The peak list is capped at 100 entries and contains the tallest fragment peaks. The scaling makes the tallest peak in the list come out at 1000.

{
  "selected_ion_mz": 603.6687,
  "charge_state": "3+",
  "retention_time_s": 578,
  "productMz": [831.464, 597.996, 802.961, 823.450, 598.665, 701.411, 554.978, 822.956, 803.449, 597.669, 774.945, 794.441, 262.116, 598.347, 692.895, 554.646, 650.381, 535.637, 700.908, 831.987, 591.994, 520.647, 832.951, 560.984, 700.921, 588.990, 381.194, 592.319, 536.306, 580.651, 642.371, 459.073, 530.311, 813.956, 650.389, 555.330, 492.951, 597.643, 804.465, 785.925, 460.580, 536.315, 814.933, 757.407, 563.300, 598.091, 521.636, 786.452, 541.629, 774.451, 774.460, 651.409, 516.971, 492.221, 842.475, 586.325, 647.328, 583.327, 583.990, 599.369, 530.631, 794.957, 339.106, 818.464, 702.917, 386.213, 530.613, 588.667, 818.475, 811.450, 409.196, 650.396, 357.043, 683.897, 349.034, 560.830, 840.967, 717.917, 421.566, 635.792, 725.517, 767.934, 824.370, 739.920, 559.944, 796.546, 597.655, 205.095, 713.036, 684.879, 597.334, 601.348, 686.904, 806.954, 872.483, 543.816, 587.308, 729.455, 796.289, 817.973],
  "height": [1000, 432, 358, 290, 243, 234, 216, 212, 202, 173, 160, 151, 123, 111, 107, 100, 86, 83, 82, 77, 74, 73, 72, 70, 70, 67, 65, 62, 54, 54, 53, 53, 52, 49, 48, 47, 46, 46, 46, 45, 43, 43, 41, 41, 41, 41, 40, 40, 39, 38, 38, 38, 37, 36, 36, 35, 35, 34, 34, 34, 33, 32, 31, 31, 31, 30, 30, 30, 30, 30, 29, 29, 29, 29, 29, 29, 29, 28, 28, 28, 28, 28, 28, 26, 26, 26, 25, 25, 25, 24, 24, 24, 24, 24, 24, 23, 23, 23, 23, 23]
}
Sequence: FGGFTGARKSARKLANQ
Estimated confidence: highly likely, 90%
Modifications: none
Molecular formula: C79H129N27O22
Calculated mass: 1807.9805 Da
Precursor mass error: +2.1 ppm
Explained intensity: 45%
Bond coverage: 6 of 16
Protein: Prepronociceptin (Pnoc, Q64387)
Position in protein: 141-157
Species: Mus musculus
Observed mass: 1807.984 Da
Assigned peaks:
b(2) 205.095
b(3) 262.116
TGAR internal 386.213
b(5)-H2O 492.221
y(15)+++ 535.637
y(16)+++ 554.646
precursor-H2O+++ 597.669
precursor-NH3+++ 597.996
y(12)++ 650.381
y(13)++ 700.908
y(14)++ 774.451
b(15)++ 774.945
y(15)-NH3++ 794.441
y(15)++ 802.961
b(16)-H2O++ 822.956
b(16)-NH3++ 823.450
y(16)++ 831.464

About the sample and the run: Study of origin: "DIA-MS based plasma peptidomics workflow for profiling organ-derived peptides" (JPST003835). Origin (species): Mus musculus. Sample details: material: hippocampus; extract: endogenous peptide extract. Protease digestion: not performed. The mass spectrometer was timsTOF HT.